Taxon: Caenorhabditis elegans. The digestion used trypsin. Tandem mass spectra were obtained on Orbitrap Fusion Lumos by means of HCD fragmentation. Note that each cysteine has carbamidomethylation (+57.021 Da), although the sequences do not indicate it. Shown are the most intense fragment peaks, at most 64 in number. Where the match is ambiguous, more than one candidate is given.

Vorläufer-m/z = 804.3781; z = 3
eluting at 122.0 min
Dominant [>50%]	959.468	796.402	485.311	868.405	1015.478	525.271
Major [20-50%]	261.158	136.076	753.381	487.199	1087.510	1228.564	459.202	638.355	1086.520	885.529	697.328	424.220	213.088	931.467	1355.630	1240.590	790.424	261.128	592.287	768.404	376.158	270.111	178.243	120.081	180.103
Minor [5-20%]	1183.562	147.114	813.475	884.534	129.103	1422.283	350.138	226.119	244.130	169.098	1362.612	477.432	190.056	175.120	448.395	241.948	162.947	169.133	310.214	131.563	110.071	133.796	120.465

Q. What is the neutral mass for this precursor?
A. The calculation (m/z − 1.00728) × 3 returns 2410.112 Da.

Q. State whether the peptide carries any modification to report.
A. No, there is none to report.

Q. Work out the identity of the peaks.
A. 110.071 immonium H, 120.081 immonium F, 129.103 y1-H2O, 136.076 immonium Y, 147.114 y1, 169.098 int PA, 213.088 int PD, 226.119 int GPA, 244.130 y2-NH3, 261.158 y2, 270.111 int PDG, 310.214 int PLV, 350.138 b3, 424.220 y3, 459.202 a4, 487.199 b4, 525.271 y4, 592.287 y10++, 638.355 y5, 697.328 b6, 753.381 y6, 768.404 a7, 796.402 b7, 868.405 y7, 931.467 a8, 959.468 b8, 1015.478 y8, 1086.520 y9, 1183.562 y10, 1228.564 b11, 1240.590 y11, 1355.630 y12

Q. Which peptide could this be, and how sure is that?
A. YDAHPLVYPDGPAFDDITYNK 99%